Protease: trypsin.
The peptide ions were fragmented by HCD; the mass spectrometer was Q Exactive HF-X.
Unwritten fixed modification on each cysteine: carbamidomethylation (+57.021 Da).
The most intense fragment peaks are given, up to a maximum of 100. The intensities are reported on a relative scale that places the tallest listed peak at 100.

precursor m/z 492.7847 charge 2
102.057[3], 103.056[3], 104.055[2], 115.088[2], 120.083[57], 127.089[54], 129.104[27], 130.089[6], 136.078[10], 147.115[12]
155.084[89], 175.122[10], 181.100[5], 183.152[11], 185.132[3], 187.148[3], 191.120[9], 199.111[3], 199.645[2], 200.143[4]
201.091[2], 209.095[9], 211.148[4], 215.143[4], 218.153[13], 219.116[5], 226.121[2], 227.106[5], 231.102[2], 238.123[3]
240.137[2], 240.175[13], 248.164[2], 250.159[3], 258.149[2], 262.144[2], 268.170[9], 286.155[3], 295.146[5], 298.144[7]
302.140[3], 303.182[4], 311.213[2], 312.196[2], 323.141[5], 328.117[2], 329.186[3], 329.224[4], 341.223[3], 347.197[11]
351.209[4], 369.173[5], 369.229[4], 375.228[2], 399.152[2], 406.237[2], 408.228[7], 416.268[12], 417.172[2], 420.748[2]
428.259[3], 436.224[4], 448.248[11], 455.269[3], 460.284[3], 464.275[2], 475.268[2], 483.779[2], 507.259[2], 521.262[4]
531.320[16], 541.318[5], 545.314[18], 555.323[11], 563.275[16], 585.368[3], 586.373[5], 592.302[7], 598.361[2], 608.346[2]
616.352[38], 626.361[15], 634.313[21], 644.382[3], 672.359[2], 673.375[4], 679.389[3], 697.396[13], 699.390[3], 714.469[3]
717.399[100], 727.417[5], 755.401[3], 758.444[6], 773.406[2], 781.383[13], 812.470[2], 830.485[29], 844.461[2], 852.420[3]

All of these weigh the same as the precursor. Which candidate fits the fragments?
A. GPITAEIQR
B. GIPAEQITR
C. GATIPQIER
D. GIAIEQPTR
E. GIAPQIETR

A, peptide GPITAEIQR.

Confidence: confident, 99%
Peaks accounted for: 175.12 (y1), 303.18 (y2), 416.27 (y3), 545.31 (y4), 616.35 (y5), 717.40 (y6), 830.49 (y7), 464.28 (y8 2+), 155.08 (b2), 268.17 (b3), 286.16 (y2-NH3), 699.39 (y6-H2O), 812.47 (y7-H2O), 455.27 (y8-H2O 2+), 250.16 (b3-H2O), 351.21 (b4-H2O), 127.09 (a2), 240.18 (a3), 483.78 (precursor-H2O 2+), 183.15 (int(PI-CO)), 187.15 (int(IT-CO)), 201.09 (int(AE)), 211.15 (int(PI)), 215.14 (int(IT)), 302.14 (int(TAE)), 312.20 (int(PIT)), 102.06 (imm(E))
Probably mixed in: KVTPEAAFADTEAK (3+, m/z 493.26): 147.12 (y1), 218.15 (y2), 329.22 (b3), 347.20 (y3), 448.25 (y4), 555.32 (b5), 563.28 (y5), 626.36 (b6), 634.31 (y6), 697.40 (b7), 781.38 (y7), 852.42 (y8)